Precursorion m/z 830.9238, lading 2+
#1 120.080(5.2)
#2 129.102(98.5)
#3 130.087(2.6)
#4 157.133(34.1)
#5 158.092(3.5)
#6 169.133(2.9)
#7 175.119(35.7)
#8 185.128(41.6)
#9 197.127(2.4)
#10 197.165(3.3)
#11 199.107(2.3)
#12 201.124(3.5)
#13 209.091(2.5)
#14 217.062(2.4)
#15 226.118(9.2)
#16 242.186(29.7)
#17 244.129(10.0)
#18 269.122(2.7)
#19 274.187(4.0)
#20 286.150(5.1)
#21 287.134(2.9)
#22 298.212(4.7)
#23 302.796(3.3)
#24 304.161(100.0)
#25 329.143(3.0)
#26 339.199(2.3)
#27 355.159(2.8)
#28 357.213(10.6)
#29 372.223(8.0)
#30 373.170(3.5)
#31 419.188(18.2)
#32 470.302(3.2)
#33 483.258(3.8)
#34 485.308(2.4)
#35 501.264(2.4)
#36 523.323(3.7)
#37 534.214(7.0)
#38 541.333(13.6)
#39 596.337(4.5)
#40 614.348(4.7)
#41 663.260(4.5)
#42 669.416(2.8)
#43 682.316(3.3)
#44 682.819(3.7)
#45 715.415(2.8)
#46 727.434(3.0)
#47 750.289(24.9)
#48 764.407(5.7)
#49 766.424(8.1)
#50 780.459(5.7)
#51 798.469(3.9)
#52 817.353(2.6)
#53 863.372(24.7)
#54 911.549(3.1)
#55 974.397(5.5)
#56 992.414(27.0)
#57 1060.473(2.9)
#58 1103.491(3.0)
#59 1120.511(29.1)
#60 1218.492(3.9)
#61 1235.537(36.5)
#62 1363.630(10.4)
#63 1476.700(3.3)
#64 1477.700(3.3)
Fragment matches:
y1	175.119
y2	304.161
y3	419.188
y4	534.214
y5	663.260
y6	750.289
y7	863.372
y8	992.414
y9	1120.511
y10	1235.537
y11	1363.630
y11^2	682.316
b2	185.128
b3	298.212
b5	541.333
b7	798.469
b8	911.549
y1-NH3	158.092
y2-H2O	286.150
y2-NH3	287.134
y8-H2O	974.397
y9-NH3	1103.491
b5-H2O	523.323
b7-H2O	780.459
a2	157.133
int(IS)	201.124
int(LK)	242.186
int(KD)	244.129
int(DKE-H2O)	355.159
int(LKD)	357.213
int(KDK)	372.223
int(DKE)	373.170
int(LKDK)	485.308
int(KDKE)	501.264
y11^2+i	682.819
ID: ALLKDKEISEDDER [99%]
Modifications: none
Theoretical neutral mass: 1659.8315 Da
Mass error: +0.9 ppm
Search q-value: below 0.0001
Order not shown by the fragments: A1-L2

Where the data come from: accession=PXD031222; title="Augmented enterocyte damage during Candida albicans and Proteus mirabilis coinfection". Organisms in this study: Candida albicans and Proteus mirabilis HI4320. Experimental condition: strain: HI4320; medium: KBM cell culture medium; treatment: none (unconditioned medium); time: 5 h. The peptides come from proteins digested with trypsin. Spectra from Q Exactive HF.